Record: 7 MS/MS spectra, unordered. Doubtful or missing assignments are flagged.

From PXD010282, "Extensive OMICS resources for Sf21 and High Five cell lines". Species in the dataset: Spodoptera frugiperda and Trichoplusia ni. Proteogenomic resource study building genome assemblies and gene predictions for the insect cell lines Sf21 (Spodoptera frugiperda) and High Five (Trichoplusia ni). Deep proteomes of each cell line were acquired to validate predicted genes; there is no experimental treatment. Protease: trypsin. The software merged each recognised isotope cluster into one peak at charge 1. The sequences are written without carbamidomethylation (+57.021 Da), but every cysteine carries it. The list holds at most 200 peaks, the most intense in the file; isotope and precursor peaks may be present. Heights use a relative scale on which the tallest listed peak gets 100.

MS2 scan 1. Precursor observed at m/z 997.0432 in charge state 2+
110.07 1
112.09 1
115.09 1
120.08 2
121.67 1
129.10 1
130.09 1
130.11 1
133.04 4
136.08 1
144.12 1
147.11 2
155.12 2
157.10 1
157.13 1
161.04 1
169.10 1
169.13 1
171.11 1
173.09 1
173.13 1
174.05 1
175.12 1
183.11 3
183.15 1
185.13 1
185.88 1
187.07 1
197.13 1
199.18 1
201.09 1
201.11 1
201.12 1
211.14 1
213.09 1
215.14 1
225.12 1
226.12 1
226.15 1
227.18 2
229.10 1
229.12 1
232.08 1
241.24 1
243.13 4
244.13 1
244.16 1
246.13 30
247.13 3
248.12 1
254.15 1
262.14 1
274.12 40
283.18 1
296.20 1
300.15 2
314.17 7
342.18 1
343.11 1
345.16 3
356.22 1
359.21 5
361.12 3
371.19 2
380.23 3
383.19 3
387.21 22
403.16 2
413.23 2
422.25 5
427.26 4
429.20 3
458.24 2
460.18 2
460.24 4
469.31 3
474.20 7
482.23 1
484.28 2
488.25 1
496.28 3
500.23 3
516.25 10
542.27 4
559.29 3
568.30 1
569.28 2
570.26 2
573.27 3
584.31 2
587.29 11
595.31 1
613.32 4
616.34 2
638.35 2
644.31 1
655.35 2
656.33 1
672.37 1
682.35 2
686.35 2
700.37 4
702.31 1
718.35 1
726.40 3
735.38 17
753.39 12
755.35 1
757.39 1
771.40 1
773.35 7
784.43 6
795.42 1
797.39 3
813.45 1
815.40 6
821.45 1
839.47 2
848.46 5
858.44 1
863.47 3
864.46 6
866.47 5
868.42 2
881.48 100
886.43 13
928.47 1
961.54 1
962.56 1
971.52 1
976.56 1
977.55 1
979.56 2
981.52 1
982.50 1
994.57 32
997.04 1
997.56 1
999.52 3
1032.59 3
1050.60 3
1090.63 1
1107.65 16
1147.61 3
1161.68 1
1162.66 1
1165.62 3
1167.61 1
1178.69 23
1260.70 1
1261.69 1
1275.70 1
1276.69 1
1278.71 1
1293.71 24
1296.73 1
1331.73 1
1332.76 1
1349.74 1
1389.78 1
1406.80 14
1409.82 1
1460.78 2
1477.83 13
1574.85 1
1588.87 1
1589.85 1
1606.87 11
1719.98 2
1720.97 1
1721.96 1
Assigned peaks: 147.11 is y1 +K; 262.14 is y2 +D; 460.24 is y4 +PT; 616.34 is y5 +R; 784.43 is y7 +PA; 881.48 is y8 +P; 994.57 is y9 +L; 1107.65 is y10 +I; 1178.69 is y11 +A; 1293.71 is y12 +D; 1406.80 is y13 +L; 1477.83 is y14 +A; 1606.87 is y15 +E; 1719.98 is y16 +I; 274.12 is b2 +CL; 387.21 is b3 +I; 516.25 is b4 +E; 587.29 is b5 +A; 700.37 is b6 +L; 815.40 is b7 +D; 886.43 is b8 +A; 999.52 is b9 +I; 866.47 is b16++; 129.10 is y1-H2O; 130.09 is y1-NH3; 863.47 is y8-H2O; 864.46 is y8-NH3; 976.56 is y9-H2O; 977.55 is y9-NH3; 1090.63 is y10-NH3; 1275.70 is y12-H2O; 1276.69 is y12-NH3; 638.35 is y12-H2O++; 1389.78 is y13-NH3; 1588.87 is y15-H2O; 1589.85 is y15-NH3; 569.28 is b5-H2O; 797.39 is b7-H2O; 868.42 is b8-H2O; 133.04 is a1; 246.13 is a2; 359.21 is a3; 488.25 is a4; 559.29 is a5; 672.37 is a6; 858.44 is a8; 971.52 is a9; 997.04 is p++; 157.13 is int. AL-CO; 169.10 is int. PA; 173.09 is int. EA-CO; 183.15 is int. LP-CO; 185.13 is int. AL; 187.07 is int. DA; 199.18 is int. LI-CO; 201.09 is int. EA; 201.12 is int. LD-CO; 211.14 is int. LP; 215.14 is int. IE-CO; 225.12 is int. IE-H2O; 227.18 is int. LI; 229.12 is int. LD; 243.13 is int. IE; 300.15 is int. ALD; 314.17 is int. IEA; 356.22 is int. LIE; 371.19 is int. ALDA; 422.25 is int. PPAR; 427.26 is int. LIEA; 429.20 is int. EALD; 112.09 is imm R-NH3; 130.11 is y1-H2O isotope; 247.13 is a2 isotope; 1720.97 is y16 isotope; 1721.96 is y16 2nd isotope
Hits: {"CLIEALDAILPPARPTDK": "90%"}
Precursor error: +0.2 ppm
Backbone bonds with an ion: 14 of 17

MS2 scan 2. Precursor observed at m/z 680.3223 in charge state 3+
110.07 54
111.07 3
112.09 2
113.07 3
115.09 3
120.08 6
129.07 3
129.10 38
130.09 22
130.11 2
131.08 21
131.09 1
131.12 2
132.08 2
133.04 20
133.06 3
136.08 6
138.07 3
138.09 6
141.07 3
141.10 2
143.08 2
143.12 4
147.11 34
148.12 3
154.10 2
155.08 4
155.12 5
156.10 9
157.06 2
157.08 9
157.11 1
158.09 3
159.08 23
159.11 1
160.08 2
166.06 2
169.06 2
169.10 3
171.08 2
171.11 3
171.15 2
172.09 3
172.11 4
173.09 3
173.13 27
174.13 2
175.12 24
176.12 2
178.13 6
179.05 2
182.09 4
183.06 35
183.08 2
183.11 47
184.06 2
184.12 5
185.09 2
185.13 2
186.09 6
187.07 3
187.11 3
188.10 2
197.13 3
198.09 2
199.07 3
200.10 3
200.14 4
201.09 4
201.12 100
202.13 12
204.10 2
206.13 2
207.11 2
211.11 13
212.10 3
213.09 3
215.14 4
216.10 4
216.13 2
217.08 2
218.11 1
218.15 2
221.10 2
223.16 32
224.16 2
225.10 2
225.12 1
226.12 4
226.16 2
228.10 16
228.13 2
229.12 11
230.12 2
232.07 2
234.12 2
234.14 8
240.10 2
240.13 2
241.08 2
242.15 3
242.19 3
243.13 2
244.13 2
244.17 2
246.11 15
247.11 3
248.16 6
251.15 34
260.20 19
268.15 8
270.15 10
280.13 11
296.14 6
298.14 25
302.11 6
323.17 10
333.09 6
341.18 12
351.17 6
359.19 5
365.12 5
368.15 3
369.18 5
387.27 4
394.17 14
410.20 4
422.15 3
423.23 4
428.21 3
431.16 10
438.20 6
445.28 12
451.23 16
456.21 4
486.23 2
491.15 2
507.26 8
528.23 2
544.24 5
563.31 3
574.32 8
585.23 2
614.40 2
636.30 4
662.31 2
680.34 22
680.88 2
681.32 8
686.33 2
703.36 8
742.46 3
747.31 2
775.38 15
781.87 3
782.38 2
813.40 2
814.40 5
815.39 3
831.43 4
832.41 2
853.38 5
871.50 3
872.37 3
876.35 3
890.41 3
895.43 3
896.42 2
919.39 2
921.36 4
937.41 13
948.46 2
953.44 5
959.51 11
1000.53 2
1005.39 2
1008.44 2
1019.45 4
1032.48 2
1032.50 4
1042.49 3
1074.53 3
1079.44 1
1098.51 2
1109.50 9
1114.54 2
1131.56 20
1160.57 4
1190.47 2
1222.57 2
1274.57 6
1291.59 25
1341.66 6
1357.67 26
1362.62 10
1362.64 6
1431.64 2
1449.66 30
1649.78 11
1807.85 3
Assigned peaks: none
Hits: unassigned

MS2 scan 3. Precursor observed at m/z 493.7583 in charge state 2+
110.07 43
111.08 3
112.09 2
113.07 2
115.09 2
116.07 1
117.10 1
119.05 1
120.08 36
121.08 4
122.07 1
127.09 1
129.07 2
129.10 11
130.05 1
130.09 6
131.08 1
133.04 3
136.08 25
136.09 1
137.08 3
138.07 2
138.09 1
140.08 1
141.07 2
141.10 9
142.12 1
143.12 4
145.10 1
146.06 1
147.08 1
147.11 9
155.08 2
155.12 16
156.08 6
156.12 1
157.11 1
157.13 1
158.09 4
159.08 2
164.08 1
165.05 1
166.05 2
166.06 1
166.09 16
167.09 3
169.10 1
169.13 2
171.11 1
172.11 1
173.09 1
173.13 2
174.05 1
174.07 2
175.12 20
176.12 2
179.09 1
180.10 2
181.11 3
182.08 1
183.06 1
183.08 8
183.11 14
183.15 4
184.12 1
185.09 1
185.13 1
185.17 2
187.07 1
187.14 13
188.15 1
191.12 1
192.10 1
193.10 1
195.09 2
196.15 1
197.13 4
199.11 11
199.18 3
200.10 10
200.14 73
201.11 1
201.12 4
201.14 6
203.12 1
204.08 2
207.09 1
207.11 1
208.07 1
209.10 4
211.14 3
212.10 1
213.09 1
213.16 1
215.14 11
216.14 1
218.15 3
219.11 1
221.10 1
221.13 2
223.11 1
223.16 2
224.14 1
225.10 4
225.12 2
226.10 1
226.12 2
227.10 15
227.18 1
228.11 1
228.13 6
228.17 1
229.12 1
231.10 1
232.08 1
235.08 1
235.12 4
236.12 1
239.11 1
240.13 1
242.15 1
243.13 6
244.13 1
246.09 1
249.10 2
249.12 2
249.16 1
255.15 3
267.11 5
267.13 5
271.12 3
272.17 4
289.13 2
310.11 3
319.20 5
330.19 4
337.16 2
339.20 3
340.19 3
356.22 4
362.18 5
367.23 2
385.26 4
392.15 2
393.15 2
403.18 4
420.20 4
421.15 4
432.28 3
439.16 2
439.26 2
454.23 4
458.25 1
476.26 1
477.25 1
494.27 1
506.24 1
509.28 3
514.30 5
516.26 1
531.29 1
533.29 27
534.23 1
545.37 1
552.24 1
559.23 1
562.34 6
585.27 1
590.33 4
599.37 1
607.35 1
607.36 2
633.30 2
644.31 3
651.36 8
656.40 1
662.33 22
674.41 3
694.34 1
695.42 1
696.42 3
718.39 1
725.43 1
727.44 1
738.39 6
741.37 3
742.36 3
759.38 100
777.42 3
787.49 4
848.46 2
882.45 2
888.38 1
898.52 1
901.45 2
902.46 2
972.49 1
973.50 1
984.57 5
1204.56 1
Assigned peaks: 175.12 is y1 +R; 420.20 is y3 +NM; 533.29 is y4 +I; 662.33 is y5 +E; 759.38 is y6 +P; 228.13 is b2 +NI; 454.23 is b4 +PE; 157.11 is y1-H2O; 158.09 is y1-NH3; 289.13 is y2-NH3; 403.18 is y3-NH3; 516.26 is y4-NH3; 644.31 is y5-H2O; 741.37 is y6-H2O; 742.36 is y6-NH3; 200.14 is a2; 340.19 is int. IPE; 585.27 is int. PEINM; 112.09 is imm R-NH3; 176.12 is y1 isotope; 201.14 is a2 isotope
Hits: {"NIPEINMR": "85%", "anything else": "15%"}
Precursor error: +0.6 ppm
Backbone bonds with an ion: 5 of 7

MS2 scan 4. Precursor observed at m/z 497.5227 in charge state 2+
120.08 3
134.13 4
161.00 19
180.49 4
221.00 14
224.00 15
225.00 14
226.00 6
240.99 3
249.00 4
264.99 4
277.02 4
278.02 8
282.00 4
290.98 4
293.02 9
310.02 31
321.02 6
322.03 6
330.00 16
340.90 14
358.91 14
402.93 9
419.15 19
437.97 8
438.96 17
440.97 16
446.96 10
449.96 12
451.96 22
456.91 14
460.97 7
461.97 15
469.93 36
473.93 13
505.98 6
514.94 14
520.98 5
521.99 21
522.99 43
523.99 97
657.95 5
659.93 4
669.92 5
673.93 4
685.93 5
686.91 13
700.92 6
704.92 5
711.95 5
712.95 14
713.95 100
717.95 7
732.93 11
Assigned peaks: none
Hits: no peptide assigned

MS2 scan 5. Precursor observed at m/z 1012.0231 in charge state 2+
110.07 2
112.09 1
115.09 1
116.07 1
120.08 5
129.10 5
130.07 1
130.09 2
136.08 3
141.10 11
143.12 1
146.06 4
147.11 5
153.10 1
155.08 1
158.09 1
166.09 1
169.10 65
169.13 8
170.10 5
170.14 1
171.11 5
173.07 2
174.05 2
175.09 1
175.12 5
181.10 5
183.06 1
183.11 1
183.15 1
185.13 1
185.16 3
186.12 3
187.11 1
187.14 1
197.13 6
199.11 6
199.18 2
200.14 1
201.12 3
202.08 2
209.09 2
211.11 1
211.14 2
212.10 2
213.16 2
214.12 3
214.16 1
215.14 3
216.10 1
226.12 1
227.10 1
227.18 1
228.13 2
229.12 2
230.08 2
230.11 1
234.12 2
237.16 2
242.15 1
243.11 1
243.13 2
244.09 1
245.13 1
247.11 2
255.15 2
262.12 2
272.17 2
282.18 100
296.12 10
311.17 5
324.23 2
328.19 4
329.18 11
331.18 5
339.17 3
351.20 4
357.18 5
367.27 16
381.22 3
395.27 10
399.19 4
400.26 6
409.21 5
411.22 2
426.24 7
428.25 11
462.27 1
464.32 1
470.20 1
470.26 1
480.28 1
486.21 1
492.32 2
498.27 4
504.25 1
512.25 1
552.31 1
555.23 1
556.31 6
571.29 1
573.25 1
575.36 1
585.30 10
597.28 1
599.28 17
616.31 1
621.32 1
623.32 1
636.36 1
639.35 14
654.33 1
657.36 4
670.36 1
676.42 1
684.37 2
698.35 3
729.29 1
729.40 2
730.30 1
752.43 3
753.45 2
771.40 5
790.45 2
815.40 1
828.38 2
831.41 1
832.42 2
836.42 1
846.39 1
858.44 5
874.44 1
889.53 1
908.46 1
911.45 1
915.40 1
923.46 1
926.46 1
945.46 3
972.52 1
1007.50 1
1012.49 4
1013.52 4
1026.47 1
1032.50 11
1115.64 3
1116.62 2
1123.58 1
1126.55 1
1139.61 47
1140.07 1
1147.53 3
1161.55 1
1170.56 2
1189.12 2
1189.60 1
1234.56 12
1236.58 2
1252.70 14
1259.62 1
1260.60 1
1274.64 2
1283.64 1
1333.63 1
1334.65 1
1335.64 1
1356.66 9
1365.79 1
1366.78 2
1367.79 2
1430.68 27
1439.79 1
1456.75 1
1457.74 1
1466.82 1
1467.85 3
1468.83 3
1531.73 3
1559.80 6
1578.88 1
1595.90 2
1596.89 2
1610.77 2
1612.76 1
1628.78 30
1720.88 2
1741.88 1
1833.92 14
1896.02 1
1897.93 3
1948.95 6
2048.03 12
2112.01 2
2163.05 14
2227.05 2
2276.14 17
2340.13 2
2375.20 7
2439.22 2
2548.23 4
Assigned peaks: 147.11 is y1 +K; 351.20 is y3 +GF; 498.27 is y4 +F; 585.30 is y5 +S; 684.37 is y6 +V; 771.40 is y7 +S; 858.44 is y8 +S; 945.46 is y9 +S; 1032.50 is y10 +S; 1147.53 is y11 +D; 1234.56 is y12 +S; 1333.63 is y13 +V; 1430.68 is y14 +P; 1531.73 is y15 +T; 1628.78 is y16 +P; 1741.88 is y17 +L; 169.10 is b2 +PA; 282.18 is b3 +L; 395.27 is b4 +L; 492.32 is b5 +P; 129.10 is y1-H2O; 130.09 is y1-NH3; 1610.77 is y16-H2O; 575.36 is b6-H2O; 141.10 is a2; 367.27 is a4; 464.32 is a5; 169.13 is int. PV-CO; 171.11 is int. PT-CO; 181.10 is int. PT-H2O; 183.15 is int. LP-CO; 185.13 is int. AL; 187.11 is int. VS; 197.13 is int. PV; 199.11 is int. PT; 199.18 is int. LL-CO; 211.14 is int. LP; 227.18 is int. LL; 324.23 is int. LLP; 399.19 is int. PVSD; 573.25 is int. PVSDSS; 120.08 is imm F; 170.10 is b2 isotope; 170.14 is int. PV-CO isotope
Hits: {"PALLPTPVSDSSSSVSFGFK": "90%"}
Precursor error: +0.3 ppm
Backbone bonds with an ion: 17 of 19

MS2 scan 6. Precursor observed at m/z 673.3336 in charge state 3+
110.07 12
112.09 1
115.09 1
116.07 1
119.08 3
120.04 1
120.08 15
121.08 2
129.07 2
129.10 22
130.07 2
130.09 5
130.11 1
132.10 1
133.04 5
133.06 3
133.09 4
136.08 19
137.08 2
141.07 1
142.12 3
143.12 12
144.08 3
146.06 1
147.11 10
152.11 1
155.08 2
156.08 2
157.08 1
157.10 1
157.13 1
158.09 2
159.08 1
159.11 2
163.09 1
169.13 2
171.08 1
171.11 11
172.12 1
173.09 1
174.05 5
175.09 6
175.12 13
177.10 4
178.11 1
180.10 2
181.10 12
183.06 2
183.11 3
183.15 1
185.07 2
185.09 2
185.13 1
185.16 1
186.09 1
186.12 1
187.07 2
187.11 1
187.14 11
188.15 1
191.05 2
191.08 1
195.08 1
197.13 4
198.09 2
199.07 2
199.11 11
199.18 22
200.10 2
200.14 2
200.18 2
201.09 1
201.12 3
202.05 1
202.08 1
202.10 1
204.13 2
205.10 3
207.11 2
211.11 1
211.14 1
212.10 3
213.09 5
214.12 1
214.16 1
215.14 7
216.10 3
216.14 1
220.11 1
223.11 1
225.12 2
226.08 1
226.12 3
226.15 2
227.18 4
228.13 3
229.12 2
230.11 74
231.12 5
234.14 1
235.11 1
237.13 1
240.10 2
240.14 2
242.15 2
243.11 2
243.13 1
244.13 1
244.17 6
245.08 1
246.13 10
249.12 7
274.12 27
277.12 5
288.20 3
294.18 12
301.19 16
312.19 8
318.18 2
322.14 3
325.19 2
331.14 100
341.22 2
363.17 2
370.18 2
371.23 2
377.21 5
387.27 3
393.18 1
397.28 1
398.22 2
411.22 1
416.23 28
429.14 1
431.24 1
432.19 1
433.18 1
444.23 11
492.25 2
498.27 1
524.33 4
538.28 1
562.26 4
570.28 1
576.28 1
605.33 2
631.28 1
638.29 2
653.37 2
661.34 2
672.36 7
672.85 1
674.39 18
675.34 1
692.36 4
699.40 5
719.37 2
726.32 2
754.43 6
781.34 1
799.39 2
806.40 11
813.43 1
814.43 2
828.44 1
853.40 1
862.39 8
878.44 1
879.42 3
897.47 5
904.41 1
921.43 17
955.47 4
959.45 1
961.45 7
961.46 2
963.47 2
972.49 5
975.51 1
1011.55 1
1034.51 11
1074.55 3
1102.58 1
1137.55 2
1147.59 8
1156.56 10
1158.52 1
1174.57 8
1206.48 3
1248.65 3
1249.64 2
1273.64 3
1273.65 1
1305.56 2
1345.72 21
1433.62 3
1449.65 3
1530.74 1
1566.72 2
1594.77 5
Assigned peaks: none
Hits: no peptide assigned

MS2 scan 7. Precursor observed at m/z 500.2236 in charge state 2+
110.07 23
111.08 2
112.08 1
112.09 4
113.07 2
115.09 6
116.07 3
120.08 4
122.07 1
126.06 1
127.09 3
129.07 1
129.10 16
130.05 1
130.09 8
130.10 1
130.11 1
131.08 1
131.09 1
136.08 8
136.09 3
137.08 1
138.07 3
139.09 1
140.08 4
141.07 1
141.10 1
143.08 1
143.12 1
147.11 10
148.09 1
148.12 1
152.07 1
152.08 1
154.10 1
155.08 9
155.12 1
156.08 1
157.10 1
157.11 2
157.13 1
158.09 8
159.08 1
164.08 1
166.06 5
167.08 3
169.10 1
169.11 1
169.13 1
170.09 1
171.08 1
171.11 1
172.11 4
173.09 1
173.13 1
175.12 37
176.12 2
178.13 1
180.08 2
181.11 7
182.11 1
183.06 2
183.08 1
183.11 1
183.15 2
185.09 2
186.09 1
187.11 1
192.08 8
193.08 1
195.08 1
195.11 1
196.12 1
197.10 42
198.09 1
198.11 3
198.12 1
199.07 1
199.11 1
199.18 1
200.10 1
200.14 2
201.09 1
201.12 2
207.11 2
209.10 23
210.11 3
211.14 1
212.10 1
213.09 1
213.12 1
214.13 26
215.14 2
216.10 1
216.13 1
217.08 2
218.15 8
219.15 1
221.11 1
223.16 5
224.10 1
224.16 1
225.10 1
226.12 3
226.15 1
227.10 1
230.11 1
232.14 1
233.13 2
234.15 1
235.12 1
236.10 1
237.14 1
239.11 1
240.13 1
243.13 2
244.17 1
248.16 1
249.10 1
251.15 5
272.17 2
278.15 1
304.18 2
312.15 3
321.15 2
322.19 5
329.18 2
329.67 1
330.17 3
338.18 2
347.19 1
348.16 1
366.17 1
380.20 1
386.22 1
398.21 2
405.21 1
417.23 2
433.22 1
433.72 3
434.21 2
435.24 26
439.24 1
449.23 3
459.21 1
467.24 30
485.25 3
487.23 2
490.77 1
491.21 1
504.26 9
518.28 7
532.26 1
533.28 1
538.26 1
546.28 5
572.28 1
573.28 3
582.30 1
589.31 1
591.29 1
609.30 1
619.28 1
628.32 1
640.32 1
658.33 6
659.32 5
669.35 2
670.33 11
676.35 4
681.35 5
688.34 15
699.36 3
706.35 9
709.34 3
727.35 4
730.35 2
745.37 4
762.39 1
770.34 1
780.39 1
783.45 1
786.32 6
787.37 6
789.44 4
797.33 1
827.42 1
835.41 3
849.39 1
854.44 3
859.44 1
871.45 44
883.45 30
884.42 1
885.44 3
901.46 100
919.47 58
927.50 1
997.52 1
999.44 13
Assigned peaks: none
Hits: unidentified